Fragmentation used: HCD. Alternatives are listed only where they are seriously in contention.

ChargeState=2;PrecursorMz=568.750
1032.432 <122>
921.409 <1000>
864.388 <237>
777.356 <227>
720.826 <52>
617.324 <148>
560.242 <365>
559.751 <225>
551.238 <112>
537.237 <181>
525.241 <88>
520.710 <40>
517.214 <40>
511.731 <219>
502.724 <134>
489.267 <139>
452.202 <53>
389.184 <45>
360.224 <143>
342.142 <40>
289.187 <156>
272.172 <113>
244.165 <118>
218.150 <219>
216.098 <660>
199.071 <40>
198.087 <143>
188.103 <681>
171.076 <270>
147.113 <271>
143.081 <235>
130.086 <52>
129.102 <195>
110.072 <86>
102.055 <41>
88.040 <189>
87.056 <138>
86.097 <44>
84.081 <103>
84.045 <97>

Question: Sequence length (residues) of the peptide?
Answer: 11 amino acid residues.

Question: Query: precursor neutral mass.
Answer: It comes to 1135.485 Da, via (m/z − 1.00728) × 2.

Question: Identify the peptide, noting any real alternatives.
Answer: NTGSC[Carbamidomethyl]QEAAAK (90%)

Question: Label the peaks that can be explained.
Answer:
y9	921.409
a2	188.103
b2	216.098
parent-NH3(2+)	560.242
y1	147.113
y8	864.388
int(AA)	143.081
y7	777.356
parent-H2O(2+)	559.751
y2	218.150
y10(2+)	511.731
y1-H2O	129.102
y3	289.187
y6	617.324
b2-H2O	198.087
y4	360.224
y5	489.267
a1	87.056
y10-H2O(2+)	502.724
imm. K-NH3	84.081
imm. E-H2O	84.045
y9-H2O(2+)	452.202
y1-NH3	130.086
y7(2+)	389.184
imm. E	102.055
b2-NH3	199.071
b4-H2O	342.142